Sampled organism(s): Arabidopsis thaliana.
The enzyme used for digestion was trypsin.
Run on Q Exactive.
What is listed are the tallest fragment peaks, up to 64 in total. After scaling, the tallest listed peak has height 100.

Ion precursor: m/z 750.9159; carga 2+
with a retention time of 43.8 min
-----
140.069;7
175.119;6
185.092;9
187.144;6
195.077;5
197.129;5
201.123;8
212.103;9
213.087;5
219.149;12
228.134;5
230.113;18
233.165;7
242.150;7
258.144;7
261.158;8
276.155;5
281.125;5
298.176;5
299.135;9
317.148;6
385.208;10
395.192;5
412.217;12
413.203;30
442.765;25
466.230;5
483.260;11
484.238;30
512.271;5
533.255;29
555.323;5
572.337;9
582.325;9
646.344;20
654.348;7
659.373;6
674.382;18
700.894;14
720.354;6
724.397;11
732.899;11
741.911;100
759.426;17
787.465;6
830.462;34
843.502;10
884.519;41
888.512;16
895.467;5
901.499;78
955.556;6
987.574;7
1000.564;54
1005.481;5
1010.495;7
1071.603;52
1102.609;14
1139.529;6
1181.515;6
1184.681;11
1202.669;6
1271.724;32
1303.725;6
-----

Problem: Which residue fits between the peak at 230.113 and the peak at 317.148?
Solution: Delta = 87.035; match: serine (S) (residue mass 87.032).

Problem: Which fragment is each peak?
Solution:
mz,ion
276.16,y2+ +EK
533.26,y5+ +GAE
646.34,y6+ +L
759.43,y7+ +L
830.46,y8+ +A
901.50,y9+ +A
1000.56,y10+ +V
1071.60,y11+ +A
1184.68,y12+ +L
1271.72,y13+ +S
230.11,b2+ +QT
317.15,b3+ +S
258.14,y2-H2O+
212.10,b2-H2O+
213.09,b2-NH3+
299.14,b3-H2O+
412.22,b4-H2O+
413.20,b4-NH3+
483.26,b5-H2O+
484.24,b5-NH3+
582.33,b6-H2O+
654.35,b7-NH3+
724.40,b8-H2O+
741.91,p-H2O++
201.12,SL internal
242.15,AVA internal

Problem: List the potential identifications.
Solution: QTSLAVAALLGAEEK 99%
Another precursor seems to contribute: VPTVDVSVVDLTVR (2+), giving y1+ 175.12, b2+ 197.13, b3+ 298.18, b5+ 512.27, y8+ 888.51, y10+ 1102.61